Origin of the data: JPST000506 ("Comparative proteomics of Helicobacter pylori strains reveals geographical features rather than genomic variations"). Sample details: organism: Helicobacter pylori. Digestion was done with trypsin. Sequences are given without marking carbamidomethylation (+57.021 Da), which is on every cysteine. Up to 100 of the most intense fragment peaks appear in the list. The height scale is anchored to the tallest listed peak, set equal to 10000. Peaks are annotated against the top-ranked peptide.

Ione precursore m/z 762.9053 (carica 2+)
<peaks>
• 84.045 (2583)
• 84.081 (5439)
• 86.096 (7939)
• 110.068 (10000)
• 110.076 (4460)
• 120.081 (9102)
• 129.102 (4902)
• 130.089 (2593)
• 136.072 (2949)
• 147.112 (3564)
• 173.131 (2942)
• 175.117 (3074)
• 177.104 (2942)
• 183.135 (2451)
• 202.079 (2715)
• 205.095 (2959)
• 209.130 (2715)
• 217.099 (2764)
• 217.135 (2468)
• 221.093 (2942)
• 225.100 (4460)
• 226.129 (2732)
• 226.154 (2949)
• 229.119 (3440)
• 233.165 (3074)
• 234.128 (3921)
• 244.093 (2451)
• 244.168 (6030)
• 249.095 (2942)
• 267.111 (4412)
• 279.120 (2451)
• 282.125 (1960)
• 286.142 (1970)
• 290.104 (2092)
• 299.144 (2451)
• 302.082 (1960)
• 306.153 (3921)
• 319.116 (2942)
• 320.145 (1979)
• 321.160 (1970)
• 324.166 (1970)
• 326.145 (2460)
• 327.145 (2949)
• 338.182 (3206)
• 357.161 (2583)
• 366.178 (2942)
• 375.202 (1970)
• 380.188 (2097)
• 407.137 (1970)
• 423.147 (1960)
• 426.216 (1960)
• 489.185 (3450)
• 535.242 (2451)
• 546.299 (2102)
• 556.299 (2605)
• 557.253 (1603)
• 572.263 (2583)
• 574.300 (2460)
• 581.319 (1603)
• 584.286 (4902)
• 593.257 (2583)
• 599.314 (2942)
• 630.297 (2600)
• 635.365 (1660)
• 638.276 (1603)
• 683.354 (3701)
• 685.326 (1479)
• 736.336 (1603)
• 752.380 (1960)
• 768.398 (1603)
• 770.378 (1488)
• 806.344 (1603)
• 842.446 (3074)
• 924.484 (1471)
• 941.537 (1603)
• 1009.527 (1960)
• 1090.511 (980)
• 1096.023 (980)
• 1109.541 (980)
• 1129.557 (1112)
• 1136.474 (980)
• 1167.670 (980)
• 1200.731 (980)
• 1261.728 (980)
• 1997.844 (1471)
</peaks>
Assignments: {"147.112": "y1 +K", "244.168": "y2 +P", "842.446": "y7", "941.537": "y8 +V", "205.095": "b2 +GF", "584.286": "b5 +LEH", "683.354": "b6 +V", "770.378": "b7 +S", "129.102": "y1-H2O", "130.089": "y1-NH3", "226.154": "y2-H2O", "924.484": "y8-NH3", "752.380": "b7-H2O", "177.104": "a2", "306.153": "internal HVS-H2O", "324.166": "internal HVS", "338.182": "internal SHL", "366.178": "internal EHV", "375.202": "internal LFN", "380.188": "internal LEH", "84.045": "imm E-H2O", "84.081": "imm K-NH3", "86.096": "imm L/I", "120.081": "imm F"}
Hits:
* GFLEHVSHLFNPK 99%
Chemical formula: C72H105N19O18 | Mass error: +4.9 ppm | Share of listed intensity explained: 36% | Bond coverage: 6 of 12 | From protein: Membrane protein insertase YidC (yidC, A0AAW8XHL2) | Observed mass: 1523.796 Da | Residues whose order the peaks leave open: G1-F2, L3-H5, H8-N11